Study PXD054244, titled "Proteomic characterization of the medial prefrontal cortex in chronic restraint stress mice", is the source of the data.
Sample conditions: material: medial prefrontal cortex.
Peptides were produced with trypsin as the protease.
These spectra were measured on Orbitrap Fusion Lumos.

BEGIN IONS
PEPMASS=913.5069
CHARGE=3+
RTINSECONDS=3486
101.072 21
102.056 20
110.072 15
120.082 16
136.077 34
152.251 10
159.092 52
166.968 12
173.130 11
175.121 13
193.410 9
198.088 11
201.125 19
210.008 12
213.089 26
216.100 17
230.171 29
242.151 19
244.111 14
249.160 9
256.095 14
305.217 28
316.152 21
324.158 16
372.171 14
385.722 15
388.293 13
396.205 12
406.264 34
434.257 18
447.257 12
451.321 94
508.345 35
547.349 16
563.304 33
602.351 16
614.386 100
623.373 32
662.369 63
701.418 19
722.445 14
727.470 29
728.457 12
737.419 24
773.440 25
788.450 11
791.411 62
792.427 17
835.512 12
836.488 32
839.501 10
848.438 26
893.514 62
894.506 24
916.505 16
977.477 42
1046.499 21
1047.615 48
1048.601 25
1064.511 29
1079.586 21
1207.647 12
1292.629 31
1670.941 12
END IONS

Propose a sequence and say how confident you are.
[TMTpro]-TPFSVGWQAVNTVPDLVDGK[TMTpro]
ID confidence: 99%

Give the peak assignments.
451.321 = y1, 508.345 = y2, 623.373 = y3, 722.445 = y4, 835.512 = y5, 1047.615 = y7, 406.264 = b1, 737.419 = b4, 836.488 = b5, 893.514 = b6, 1079.586 = b7, 1207.647 = b8, 372.171 = int(GWQ), 101.072 = imm Q, 120.082 = imm F, 159.092 = imm W, 305.217 = whole tag

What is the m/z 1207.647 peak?
m/z 1207.647 is labelled b8, which refers to the first 8 residues (TPFSVGWQ), charge 1+.

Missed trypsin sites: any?
The peptide contains none.

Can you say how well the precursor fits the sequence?
The theoretical m/z is 913.5051, which gives an error of +1.9 ppm.